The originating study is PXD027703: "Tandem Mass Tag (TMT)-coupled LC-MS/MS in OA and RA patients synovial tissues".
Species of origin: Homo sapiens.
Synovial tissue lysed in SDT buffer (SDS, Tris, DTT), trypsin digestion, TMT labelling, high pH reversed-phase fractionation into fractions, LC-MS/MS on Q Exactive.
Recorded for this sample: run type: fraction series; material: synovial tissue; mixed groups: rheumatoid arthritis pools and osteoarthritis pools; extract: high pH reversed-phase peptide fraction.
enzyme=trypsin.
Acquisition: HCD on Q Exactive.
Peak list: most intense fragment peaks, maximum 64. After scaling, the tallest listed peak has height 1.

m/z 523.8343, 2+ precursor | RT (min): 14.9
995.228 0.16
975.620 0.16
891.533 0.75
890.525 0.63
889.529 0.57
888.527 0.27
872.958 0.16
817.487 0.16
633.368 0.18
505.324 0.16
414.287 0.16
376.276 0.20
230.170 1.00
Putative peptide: (+229.16)-LAVM(+15.99)VLR - 60%
Matched peaks:
m/z 230.17: whole tag
m/z 633.37: y5+
m/z 414.29: b2+